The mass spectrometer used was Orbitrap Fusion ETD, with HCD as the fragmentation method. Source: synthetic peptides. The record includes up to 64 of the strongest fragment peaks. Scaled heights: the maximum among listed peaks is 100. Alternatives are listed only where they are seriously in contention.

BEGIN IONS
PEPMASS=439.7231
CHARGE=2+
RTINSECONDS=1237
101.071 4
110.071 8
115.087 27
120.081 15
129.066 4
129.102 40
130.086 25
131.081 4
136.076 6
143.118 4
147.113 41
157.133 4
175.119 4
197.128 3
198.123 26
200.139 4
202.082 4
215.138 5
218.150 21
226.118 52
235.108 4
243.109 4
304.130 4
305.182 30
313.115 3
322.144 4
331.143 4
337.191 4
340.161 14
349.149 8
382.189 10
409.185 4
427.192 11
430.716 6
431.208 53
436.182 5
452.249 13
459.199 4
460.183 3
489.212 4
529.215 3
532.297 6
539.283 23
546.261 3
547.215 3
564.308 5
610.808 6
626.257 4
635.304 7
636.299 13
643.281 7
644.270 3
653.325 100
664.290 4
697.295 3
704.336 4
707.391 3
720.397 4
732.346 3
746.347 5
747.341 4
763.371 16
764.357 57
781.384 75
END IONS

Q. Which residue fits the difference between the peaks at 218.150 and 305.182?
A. Measured gap 87.032 versus residue mass 87.032: a match to serine (S).

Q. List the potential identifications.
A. PQNSFSAK 99%

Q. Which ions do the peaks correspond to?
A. 101.07 (imm. Q), 120.08 (imm. F), 129.10 (y1-18), 130.09 (y1-17), 147.11 (y1), 198.12 (a2), 200.14 (y2-18), 202.08 (internal NS), 218.15 (y2), 226.12 (b2), 235.11 (internal SF), 243.11 (internal QN), 304.13 (internal SFS-18), 305.18 (y3), 322.14 (internal SFS), 331.14 (internal NSF-18), 340.16 (b3), 349.15 (internal NSF), 382.19 (y7-18^2+), 409.19 (b4-18), 427.19 (b4), 430.72 (parent-18^2+), 431.21 (parent-17^2+), 436.18 (internal NSFS), 452.25 (y4), 539.28 (y5), 636.30 (y6-17), 643.28 (b6-18), 644.27 (b6-17), 653.33 (y6), 763.37 (y7-18), 764.36 (y7-17), 781.38 (y7)

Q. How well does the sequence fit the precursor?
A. A theoretical m/z of 439.7220 puts the error at +2.6 ppm.

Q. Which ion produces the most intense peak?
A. m/z 653.325 = y6; the last 6 residues (NSFSAK), charge 1+.

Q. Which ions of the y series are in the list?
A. y1, y2, y3, y4, y5, y6 and y7.